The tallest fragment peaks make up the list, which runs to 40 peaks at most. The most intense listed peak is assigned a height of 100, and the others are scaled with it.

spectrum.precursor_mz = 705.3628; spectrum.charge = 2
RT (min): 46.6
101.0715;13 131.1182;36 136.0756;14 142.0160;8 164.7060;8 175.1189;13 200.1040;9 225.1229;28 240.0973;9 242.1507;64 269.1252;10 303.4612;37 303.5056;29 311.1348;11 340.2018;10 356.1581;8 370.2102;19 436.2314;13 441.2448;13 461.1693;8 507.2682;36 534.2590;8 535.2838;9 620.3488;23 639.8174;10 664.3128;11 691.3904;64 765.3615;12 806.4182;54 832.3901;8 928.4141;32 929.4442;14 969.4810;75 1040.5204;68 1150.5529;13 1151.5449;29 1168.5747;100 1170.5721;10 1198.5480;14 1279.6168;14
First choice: LQQAYDALAFNR
ID confidence: very strong, 99%
Competing matches: nothing close
PTMs: none
Elemental formula: C63H96N18O19
Calculated mass: 1408.7099 Da
Precursor error: +0.8 ppm
Explained intensity: 68%
Cleavages seen: 9 of 11
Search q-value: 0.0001
Order taken from the database: L1-Q2, F10-N11
What each peak is:
175.1189 y1
436.2314 y3
507.2682 y4
620.3488 y5
691.3904 y6
806.4182 y7
969.4810 y8
1040.5204 y9
1168.5747 y10
242.1507 b2
370.2102 b3
441.2448 b4
1151.5449 y10-NH3
1279.6168 y11-NH3
639.8174 y11-H2O++
225.1229 b2-NH3
200.1040 internal QA
101.0715 Imm-Q
136.0756 Imm-Y

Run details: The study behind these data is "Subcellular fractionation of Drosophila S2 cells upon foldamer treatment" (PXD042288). Derived from Drosophila melanogaster. Conditions of this sample: material: cultured cells; medium: Schneider's Drosophila medium; time: 48 h. Protease: trypsin. Instrument used: Q Exactive HF. Fragmentation used: HCD.